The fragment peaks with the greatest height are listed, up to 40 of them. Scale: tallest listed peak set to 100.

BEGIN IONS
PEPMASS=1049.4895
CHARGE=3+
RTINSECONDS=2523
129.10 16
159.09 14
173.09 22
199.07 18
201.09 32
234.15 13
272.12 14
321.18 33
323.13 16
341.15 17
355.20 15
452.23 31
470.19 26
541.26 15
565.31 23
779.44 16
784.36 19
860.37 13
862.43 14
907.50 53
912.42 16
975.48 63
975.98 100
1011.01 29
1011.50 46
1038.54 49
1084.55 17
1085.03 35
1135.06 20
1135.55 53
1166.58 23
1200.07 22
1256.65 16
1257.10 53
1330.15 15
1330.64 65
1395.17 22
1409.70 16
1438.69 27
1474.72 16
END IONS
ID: EAASEFNETFAPEKADGWQMGATLLMSSK
Probability: 99%
Molecular formula: C137H208N34O47S2; Precursor error: +3.0 ppm; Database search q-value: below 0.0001; From protein: Fumarate reductase/succinate dehydrogenase flavoprotein domain protein (Celly_1790, F0RBX9); Location: 219-247; Protein's organism: Cellulophaga lytica; Neutral mass: 3145.447 Da; Residues whose order the peaks leave open: E1-A2, S4-E5, F6-E8, P12-E13, K14-D16, G17-W18, G21-A22, T23-L24, L25-M26, S28-K29
Labelled peaks: 129.10 = y(1)-H2O+ | 159.09 = imm(W) | 173.09 = a(2)+ | 201.09 = b(2)+ | 234.15 = y(2)+ | 272.12 = b(3)+ | 321.18 = y(3)+ | 341.15 = b(4)-H2O+ | 355.20 = internal PEK | 470.19 = b(5)-H2O+ | 541.26 = internal PEKAD | 565.31 = y(5)+ | 779.44 = y(7)+ | 860.37 = b(16)-H2O++ | 862.43 = y(16)++ | 907.50 = y(9)+ | 975.48 = y(18)++ | 975.98 = y(18)++ M+1 | 1011.01 = y(19)++ | 1011.50 = y(19)++ M+1 | 1038.54 = y(10)+ | 1084.55 = y(20)++ | 1135.06 = y(21)++ | 1166.58 = y(11)+ | 1330.15 = y(24)++ | 1409.70 = y(13)+

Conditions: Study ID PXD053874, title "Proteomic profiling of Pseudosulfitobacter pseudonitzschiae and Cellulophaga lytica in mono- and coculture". Species listed for the study: Cellulophaga lytica and Pseudosulfitobacter pseudonitzschiae. Experimental condition: material: cells from agar colonies; medium: RMAR agar (1.2% agar). Enzymatic digestion was performed using trypsin. Data were collected with HCD fragmentation on Orbitrap Exploris 480.